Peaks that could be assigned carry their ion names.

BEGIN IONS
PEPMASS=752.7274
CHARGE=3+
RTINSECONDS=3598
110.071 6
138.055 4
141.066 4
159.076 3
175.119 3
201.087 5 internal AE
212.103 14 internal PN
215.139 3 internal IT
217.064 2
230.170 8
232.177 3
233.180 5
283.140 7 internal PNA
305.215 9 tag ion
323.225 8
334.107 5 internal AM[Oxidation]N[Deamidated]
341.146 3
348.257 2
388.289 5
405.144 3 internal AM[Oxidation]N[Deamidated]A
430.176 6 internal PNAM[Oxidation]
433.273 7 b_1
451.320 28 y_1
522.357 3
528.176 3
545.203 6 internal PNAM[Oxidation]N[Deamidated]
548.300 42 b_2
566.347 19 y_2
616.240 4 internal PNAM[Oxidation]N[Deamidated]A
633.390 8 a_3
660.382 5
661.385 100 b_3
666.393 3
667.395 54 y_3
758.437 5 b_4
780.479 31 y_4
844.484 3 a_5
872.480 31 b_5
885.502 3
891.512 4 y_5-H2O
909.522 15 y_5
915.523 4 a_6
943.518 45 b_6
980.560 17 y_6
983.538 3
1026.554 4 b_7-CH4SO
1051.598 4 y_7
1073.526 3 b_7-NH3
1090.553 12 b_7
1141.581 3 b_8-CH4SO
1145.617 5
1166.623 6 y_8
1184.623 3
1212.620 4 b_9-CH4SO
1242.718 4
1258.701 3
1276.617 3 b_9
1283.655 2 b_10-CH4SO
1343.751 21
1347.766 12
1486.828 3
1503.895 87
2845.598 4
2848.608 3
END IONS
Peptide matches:
1. [TMTpro]-QDLPNAM[Oxidation]N[Deamidated]AAEITDK[TMTpro]: 0.99
Modified residues: a TMTpro tag on the N-terminus, oxidation on M7, deamidation on N8 and a TMTpro tag on K15 | Elemental formula: C83[13C]14H160N20[15N]4O34S | Theoretical neutral mass: 2255.1601 Da | Error: +0.1 ppm | Share of listed intensity explained: 70% | Backbone bonds with an ion: 14 of 14

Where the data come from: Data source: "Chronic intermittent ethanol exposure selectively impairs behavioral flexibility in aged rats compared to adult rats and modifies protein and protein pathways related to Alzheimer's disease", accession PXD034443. Sample organism: Rattus norvegicus. Sample conditions: material: hippocampus; time: aged (70 weeks old at start); tmt mix: ethanol gavage and water gavage rats; fraction: 12. For digestion, trypsin was used. The instrument was Q Exactive HF.